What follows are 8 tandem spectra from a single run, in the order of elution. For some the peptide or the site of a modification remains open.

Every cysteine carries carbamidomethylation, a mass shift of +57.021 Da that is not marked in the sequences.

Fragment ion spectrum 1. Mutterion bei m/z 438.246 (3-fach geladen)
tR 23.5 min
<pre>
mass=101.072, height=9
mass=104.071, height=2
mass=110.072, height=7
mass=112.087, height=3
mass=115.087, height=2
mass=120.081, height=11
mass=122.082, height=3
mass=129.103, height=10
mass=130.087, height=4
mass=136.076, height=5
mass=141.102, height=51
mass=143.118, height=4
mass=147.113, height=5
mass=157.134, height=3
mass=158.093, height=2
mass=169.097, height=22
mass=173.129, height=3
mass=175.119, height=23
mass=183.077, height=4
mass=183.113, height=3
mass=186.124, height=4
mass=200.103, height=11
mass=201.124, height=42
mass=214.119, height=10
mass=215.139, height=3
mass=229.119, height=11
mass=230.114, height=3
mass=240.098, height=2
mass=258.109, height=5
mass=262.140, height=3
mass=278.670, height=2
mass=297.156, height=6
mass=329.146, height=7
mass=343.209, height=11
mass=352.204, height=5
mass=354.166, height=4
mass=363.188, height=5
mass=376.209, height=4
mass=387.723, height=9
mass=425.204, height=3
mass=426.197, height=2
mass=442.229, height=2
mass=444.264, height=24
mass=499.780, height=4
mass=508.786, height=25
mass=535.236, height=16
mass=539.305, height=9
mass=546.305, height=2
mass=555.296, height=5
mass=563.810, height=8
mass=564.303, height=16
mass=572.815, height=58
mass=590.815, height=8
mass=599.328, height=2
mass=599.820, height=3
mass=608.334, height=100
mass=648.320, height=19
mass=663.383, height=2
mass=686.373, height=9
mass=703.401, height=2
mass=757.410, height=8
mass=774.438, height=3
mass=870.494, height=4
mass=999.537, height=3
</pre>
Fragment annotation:
y1 +R: 175.12
y3 +PA: 343.21
y5²⁺ +GR: 278.67
y6 +F: 703.40
y6²⁺: 352.20
y7 +A: 774.44
y7²⁺: 387.72
y8²⁺ +L: 444.26
y9²⁺ +E: 508.79
y10²⁺ +Q: 572.82
y11²⁺ +A: 608.33
b2 +PA: 169.10
b3 +Q: 297.16
b4 +E: 426.20
y1-NH3: 158.09
y5-NH3: 539.31
y6-NH3: 686.37
y7-NH3: 757.41
y8-NH3: 870.49
y9-NH3: 999.54
y9-H2O²⁺: 499.78
y10-H2O²⁺: 563.81
y10-NH3²⁺: 564.30
y11-H2O²⁺: 599.33
y11-NH3²⁺: 599.82
a2: 141.10
internal AQ: 200.10
internal QE-CO: 230.11
internal QE-H2O: 240.10
internal QE: 258.11
internal AQE: 329.15
internal AQEL: 442.23
Q immonium: 101.07
R-NH3 immonium: 112.09
F immonium: 120.08
Candidate peptides:
#1 PAQELAFGRPAR, very high
Calculated mass: 1311.7048 Da; Share of listed intensity explained: 71%; Protein's organism: Triticum aestivum; Termini: one end was not made by the enzyme

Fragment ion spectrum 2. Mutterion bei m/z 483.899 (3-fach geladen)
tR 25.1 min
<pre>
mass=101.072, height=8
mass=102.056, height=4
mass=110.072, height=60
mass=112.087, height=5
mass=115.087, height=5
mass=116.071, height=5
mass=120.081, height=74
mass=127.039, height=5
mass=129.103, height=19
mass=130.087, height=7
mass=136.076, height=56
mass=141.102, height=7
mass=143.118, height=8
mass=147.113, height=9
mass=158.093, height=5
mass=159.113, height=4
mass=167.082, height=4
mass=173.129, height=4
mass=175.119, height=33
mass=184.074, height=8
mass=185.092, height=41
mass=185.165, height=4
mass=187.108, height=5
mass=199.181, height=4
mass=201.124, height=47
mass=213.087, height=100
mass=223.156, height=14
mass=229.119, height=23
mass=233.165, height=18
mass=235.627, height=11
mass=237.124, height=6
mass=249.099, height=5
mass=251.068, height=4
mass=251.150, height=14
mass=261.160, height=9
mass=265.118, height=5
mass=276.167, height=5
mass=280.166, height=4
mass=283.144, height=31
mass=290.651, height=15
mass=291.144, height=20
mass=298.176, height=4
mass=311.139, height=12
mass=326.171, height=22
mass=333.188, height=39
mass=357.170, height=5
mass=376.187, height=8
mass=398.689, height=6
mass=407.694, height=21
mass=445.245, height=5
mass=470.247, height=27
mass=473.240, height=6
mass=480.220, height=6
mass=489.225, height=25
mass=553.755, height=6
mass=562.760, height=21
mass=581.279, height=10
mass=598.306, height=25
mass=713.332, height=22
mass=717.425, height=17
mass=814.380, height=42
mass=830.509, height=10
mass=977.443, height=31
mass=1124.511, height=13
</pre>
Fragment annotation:
y1 +R: 175.12
y2 +T: 276.17
y3 +G: 333.19
y4 +H: 470.25
y4²⁺: 235.63
y5 +Q: 598.31
y6 +D: 713.33
y6²⁺: 357.17
y7 +T: 814.38
y7²⁺: 407.69
y8 +Y: 977.44
y8²⁺: 489.23
y9 +F: 1124.51
y9²⁺: 562.76
b2 +PD: 213.09
b3 +I: 326.17
b4 +F: 473.24
y1-NH3: 158.09
y5-NH3: 581.28
y5-H2O²⁺: 290.65
y5-NH3²⁺: 291.14
y7-H2O²⁺: 398.69
y8-H2O²⁺: 480.22
y9-H2O²⁺: 553.76
a2: 185.09
a3: 298.18
a4: 445.25
internal DI-CO: 201.12
internal DI: 229.12
internal IF-CO: 233.17
internal YT-CO: 237.12
internal IF: 261.16
internal YT: 265.12
internal FY-CO: 283.14
internal FY: 311.14
internal DIF: 376.19
Q immonium: 101.07
H immonium: 110.07
R-NH3 immonium: 112.09
F immonium: 120.08
Y immonium: 136.08
Candidate peptides:
#1 PDIFYTDQHGTR, very high
Calculated mass: 1448.6684 Da; Share of listed intensity explained: 85%; Termini: one end was not made by the enzyme

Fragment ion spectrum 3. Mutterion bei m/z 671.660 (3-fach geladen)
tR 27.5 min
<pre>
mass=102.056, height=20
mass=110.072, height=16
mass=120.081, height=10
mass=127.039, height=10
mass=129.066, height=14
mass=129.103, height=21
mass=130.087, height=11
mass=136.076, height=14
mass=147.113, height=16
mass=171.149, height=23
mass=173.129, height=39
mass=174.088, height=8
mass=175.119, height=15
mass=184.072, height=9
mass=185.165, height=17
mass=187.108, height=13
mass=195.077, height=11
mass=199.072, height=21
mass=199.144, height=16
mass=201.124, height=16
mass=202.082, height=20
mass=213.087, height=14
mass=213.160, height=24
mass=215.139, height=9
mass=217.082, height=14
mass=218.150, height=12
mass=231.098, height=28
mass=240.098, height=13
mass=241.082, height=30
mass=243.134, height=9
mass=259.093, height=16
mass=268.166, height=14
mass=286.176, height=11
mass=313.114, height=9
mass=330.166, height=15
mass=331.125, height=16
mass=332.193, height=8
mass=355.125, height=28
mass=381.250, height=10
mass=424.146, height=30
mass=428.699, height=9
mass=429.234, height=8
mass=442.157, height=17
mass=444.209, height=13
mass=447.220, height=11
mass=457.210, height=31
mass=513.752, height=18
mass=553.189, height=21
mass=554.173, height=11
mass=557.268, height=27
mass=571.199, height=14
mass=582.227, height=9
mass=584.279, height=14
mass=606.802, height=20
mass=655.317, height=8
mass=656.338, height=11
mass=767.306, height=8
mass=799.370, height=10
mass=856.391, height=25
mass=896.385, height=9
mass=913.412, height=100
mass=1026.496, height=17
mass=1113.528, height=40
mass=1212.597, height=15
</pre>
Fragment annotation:
y1 +K: 147.11
y2 +A: 218.15
y3 +N: 332.19
y4 +D: 447.22
y5 +H: 584.28
y6 +A: 655.32
y8 +GS: 799.37
y9 +G: 856.39
y9²⁺: 428.70
y10 +G: 913.41
y10²⁺: 457.21
y11 +I: 1026.50
y11²⁺: 513.75
y12 +S: 1113.53
y12²⁺: 557.27
y13 +V: 1212.60
y13²⁺: 606.80
y14²⁺ +V: 656.34
b2 +EQ(deam): 259.09
y1-H2O: 129.10
y1-NH3: 130.09
y2-NH3: 201.12
y10-NH3: 896.39
b2-H2O: 241.08
b3-H2O: 355.13
b4-H2O: 442.16
b5-H2O: 571.20
a1: 102.06
a2: 231.10
internal VV-CO: 171.15
internal NS-CO: 174.09
internal NS-H2O: 184.07
internal IV-CO: 185.17
internal VS: 187.11
internal SE-H2O: 199.07
internal VV: 199.14
internal NS: 202.08
internal IV: 213.16
internal EI-CO: 215.14
internal SE: 217.08
internal EI: 243.13
internal VVS-H2O: 268.17
internal VVS: 286.18
internal Q(deam)NS-H2O: 313.11
internal SEI: 330.17
internal Q(deam)NS: 331.13
internal SEIV: 429.23
internal NSEI: 444.21
H immonium: 110.07
Candidate peptides:
#1 EQ(deam)NSEIVVSIGGGSAHDNAK, moderate
#2 EQN(deam)SEIVVSIGGGSAHDNAK, very low
Protein's organism: Saccharomyces cerevisiae

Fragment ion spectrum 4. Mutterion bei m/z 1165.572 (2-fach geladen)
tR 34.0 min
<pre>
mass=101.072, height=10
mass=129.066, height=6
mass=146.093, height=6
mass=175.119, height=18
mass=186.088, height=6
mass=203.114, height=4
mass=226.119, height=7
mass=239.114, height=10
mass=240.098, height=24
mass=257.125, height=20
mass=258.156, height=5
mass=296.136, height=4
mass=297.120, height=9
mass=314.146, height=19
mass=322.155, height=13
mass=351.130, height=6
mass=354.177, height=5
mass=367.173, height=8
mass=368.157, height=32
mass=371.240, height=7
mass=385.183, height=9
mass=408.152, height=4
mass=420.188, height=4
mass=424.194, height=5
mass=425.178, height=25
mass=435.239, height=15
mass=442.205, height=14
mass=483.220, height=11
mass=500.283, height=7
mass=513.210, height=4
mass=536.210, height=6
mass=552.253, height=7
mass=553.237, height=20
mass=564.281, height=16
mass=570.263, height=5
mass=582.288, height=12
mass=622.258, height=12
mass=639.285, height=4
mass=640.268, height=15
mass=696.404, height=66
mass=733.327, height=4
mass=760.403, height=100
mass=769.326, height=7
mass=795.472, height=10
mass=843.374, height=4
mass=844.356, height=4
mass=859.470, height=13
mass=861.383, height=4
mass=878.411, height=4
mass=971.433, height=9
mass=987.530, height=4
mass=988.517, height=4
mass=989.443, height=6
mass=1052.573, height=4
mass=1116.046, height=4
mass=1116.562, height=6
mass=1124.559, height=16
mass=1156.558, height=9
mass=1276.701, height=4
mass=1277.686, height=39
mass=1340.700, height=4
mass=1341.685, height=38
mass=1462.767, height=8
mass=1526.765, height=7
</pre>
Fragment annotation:
y1 +R: 175.12
y2 +M(ox): 322.16
y3 +I: 435.24
y4 +E: 564.28
y6 +PV: 760.40
y7 +V: 859.47
y8 +Q: 987.53
y9 +Q(deam): 1116.56
y11 +PQ: 1341.69
y13 +GQ: 1526.77
b2 +QQ: 257.13
b3 +Q: 385.18
b4 +G: 442.21
b5 +Q: 570.26
b8 +SFG: 861.38
b9 +Q: 989.44
y2-CH4SO: 258.16
y3-CH4SO: 371.24
y4-CH4SO: 500.28
y6-CH4SO: 696.40
y7-CH4SO: 795.47
y9-CH4SO: 1052.57
y11-CH4SO: 1277.69
y13-CH4SO: 1462.77
b2-H2O: 239.11
b2-NH3: 240.10
b3-H2O: 367.17
b3-NH3: 368.16
b4-H2O: 424.19
b4-NH3: 425.18
b5-H2O: 552.25
b5-NH3: 553.24
b6-H2O: 639.29
b6-NH3: 640.27
b8-H2O: 843.37
b8-NH3: 844.36
b9-H2O: 971.43
a1: 101.07
prec-H2O²⁺: 1156.56
internal QG: 186.09
internal QP: 226.12
internal QQG: 314.15
internal QPQ: 354.18
internal GQSF: 420.19
internal QPQQ(deam): 483.22
internal PQQ(deam)QV: 582.29
Candidate peptides:
#1 QQQGQSFGQPQQ(deam)QVPVEIM(ox)R, low
#2 QQQGQSFGQPQQQ(deam)VPVEIM(ox)R, low

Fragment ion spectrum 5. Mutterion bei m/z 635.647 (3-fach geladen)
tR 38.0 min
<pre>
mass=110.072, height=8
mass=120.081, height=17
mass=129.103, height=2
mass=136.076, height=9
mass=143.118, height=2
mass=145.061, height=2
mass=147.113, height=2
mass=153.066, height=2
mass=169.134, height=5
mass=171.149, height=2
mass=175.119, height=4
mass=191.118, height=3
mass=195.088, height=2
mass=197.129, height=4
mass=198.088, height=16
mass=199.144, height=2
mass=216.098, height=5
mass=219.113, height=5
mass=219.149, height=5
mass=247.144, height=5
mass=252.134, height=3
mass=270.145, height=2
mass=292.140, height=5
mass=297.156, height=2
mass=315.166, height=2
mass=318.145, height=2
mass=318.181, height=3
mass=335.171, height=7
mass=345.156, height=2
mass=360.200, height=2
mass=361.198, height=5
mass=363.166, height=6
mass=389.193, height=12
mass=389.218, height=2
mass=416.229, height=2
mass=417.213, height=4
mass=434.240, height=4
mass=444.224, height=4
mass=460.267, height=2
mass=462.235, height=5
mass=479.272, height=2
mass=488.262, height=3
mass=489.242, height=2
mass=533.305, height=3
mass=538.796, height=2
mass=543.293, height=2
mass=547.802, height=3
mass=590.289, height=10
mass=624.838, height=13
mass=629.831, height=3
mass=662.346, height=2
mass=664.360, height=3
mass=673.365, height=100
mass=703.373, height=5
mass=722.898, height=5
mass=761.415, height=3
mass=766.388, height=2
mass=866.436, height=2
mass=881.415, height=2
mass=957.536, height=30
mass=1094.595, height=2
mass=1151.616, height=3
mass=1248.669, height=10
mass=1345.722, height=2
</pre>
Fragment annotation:
y1 +R: 175.12
y3 +QG: 360.20
y4 +E: 489.24
y5 +T: 590.29
y6 +L: 703.37
y7 +Y: 866.44
b6: 766.39
b7 +N(deam): 881.42
F immonium: 120.08
Y immonium: 136.08
Candidate peptides:
#1 TRFFVDN(deam)GTYLTEQGR, high
Calculated mass: 1903.9064 Da; Share of listed intensity explained: 14%

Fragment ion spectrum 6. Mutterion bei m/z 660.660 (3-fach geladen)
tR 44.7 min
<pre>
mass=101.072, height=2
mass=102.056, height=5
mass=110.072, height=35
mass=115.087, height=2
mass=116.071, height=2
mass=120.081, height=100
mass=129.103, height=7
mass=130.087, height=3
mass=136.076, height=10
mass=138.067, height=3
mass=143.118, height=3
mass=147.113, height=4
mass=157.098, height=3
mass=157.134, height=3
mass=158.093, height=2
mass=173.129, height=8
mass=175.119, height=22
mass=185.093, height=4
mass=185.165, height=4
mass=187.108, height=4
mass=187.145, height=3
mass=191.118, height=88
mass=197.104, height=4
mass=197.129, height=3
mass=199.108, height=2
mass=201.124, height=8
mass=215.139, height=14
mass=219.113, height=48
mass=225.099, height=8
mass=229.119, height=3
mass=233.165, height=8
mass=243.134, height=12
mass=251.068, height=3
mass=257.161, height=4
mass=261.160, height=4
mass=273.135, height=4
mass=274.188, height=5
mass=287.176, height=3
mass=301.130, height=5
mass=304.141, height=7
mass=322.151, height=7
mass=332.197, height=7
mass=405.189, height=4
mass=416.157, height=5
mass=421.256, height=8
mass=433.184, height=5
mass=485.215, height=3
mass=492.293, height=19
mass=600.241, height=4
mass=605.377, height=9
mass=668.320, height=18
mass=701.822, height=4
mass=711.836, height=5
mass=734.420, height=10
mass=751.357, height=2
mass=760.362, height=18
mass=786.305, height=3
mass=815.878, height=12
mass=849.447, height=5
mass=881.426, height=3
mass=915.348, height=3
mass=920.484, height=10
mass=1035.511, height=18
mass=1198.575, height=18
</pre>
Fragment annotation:
y1 +R: 175.12
y2 +V: 274.19
y3 +F: 421.26
y4 +A: 492.29
y5 +I: 605.38
y6 +E: 734.42
y7 +D: 849.45
y8 +A: 920.48
y9 +D: 1035.51
y10 +Y: 1198.58
y11²⁺ +H: 668.32
y12²⁺ +S: 711.84
y13²⁺ +P: 760.36
y15²⁺ +LQ(deam): 881.43
b2 +AF: 219.11
b3 +L: 332.20
y1-NH3: 158.09
y2-NH3: 257.16
y13-H2O²⁺: 751.36
y14-H2O²⁺: 815.88
a2: 191.12
internal PS-CO: 157.10
internal PS: 185.09
internal SH-CO: 197.10
internal LQ(deam)-CO: 215.14
internal SH: 225.10
internal FL-CO: 233.17
internal LQ(deam): 243.13
internal FL: 261.16
internal HY-CO: 273.14
internal HY: 301.13
internal PSH-H2O: 304.14
internal PSH: 322.15
internal HYD: 416.16
internal PSHY: 485.22
internal PSHYD: 600.24
E immonium: 102.06
H immonium: 110.07
F immonium: 120.08
Y immonium: 136.08
Candidate peptides:
#1 AFLQ(deam)PSHYDADEIAFVR, very high
Calculated mass: 1978.9425 Da; Share of listed intensity explained: 86%

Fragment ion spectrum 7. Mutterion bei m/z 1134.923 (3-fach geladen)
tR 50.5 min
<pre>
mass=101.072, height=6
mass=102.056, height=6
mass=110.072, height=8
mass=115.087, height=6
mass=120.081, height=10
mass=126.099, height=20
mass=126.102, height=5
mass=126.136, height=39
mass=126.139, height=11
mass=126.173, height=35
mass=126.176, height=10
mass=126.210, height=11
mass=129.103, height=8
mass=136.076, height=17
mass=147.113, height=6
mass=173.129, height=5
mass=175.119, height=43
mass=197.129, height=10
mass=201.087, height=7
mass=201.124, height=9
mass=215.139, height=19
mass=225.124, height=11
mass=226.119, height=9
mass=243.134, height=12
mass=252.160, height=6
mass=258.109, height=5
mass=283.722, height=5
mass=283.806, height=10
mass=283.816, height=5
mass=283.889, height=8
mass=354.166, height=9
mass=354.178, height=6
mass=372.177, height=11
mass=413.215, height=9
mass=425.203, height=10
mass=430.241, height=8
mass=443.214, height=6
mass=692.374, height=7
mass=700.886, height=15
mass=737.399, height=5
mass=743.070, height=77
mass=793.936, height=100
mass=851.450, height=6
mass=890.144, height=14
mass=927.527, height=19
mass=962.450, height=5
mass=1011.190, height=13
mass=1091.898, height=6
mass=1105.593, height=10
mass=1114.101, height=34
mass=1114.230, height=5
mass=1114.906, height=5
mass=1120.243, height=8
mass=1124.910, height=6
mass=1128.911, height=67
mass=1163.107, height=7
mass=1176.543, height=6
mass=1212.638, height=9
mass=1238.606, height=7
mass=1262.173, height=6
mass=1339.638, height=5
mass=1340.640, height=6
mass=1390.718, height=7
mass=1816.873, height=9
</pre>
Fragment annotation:
y1 +R: 175.12
y4 +PGT: 430.24
y9: 927.53
y13²⁺: 700.89
y15²⁺ +VS: 793.94
y16²⁺ +D: 851.45
y20²⁺: 1114.10
y27³⁺: 1011.19
y29³⁺ +LE: 1091.90
b2 +EL: 243.13
b3 +E: 372.18
b4 +A: 443.21
b8: 962.45
b10 +VD: 1176.54
b15: 1816.87
b21²⁺: 1238.61
y4-NH3: 413.22
y13-NH3²⁺: 692.37
y20-NH3²⁺: 1105.59
y21-NH3²⁺: 1163.11
y22-NH3²⁺: 1212.64
y23-NH3²⁺: 1262.17
y25-NH3²⁺: 1390.72
b2-H2O: 225.12
b3-H2O: 354.17
b4-H2O: 425.20
a1: 102.06
a2: 215.14
prec-H2O³⁺: 1128.91
internal TV-CO: 173.13
internal EA: 201.09
internal TV: 201.12
internal Q(deam)Q: 258.11
Q immonium: 101.07
Y immonium: 136.08
Candidate peptides:
#1 ELEAYQ(deam)QVVDQQLRDVSPGYRPITVSPGTR, low
#2 ELEAYQQ(deam)VVDQQLRDVSPGYRPITVSPGTR, low

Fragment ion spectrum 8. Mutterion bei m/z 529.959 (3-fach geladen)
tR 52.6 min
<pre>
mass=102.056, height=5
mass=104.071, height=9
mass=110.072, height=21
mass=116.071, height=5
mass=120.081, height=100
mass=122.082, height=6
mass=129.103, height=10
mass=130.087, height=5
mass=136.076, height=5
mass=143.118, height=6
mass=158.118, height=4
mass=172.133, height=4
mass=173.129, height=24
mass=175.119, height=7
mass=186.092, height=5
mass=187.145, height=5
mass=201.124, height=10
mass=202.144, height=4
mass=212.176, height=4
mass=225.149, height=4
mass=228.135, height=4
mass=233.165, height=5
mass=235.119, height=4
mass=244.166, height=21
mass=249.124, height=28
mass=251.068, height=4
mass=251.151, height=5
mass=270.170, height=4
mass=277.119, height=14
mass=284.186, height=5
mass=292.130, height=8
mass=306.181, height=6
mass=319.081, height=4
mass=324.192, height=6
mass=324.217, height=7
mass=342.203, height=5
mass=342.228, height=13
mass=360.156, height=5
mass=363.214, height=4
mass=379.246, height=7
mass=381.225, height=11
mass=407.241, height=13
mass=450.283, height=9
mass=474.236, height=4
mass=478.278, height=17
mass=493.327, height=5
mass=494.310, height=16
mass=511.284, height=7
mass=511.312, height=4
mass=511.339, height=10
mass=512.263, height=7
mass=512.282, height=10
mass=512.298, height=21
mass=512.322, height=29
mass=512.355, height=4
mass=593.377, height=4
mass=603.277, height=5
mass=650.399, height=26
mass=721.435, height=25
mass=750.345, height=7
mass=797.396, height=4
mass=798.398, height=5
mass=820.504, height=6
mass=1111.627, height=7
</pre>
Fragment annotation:
y2 +PK: 244.17
y3 +H: 381.23
y4 +L: 494.31
y5 +V: 593.38
y6 +G: 650.40
y7 +A: 721.44
y8 +V: 820.50
y11 +SGF: 1111.63
b2 +FQ(deam): 277.12
y1-H2O: 129.10
y1-NH3: 130.09
y3-H2O: 363.21
b3-H2O: 360.16
b6-H2O: 603.28
b7-H2O: 750.35
a2: 249.12
internal TV-CO: 173.13
internal TV: 201.12
internal VAG: 228.14
internal HP: 235.12
internal LH: 251.15
internal SGF: 292.13
internal GVLH: 407.24
H immonium: 110.07
F immonium: 120.08
Candidate peptides:
#1 FQ(deam)TVSGFVAGVLHPK, very high
Calculated mass: 1586.8457 Da; Share of listed intensity explained: 58%

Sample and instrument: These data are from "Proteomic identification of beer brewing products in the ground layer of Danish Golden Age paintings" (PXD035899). Sample conditions: material: painting ground layer (canvas). The protein sample was treated with trypsin for digestion. The peptide ions were fragmented by HCD; the mass spectrometer was Q Exactive HF.